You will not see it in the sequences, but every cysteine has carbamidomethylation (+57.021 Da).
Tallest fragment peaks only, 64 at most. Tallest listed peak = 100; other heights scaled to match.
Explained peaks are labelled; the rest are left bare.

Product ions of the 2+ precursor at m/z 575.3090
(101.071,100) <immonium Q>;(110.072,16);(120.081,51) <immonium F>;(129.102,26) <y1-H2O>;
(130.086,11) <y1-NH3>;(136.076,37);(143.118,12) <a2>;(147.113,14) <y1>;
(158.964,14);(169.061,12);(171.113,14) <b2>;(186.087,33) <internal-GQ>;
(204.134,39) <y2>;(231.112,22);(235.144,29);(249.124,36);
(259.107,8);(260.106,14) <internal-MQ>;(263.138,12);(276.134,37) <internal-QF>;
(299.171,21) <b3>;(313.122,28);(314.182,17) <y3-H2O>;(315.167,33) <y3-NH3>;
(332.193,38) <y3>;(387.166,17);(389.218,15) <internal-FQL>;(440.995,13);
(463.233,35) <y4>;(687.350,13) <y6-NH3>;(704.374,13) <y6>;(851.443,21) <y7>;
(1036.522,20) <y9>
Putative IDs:
  IGQFQLMQGK - 0.99
Molecular formula: C51H84N14O14S | Error: +1.9 ppm | Matched intensity: 70% | Bonds covered: 8 of 9 | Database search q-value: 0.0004 | Protein match: Isovaleryl-CoA dehydrogenase, mitochondrial (Ivd, P12007) | Residues: 317-326 | Taxon: Rattus norvegicus

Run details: The sample is from Rattus norvegicus. Sample details: method: nanoLC-MS/MS, data-dependent acquisition, label-free. Digestion was done with trypsin.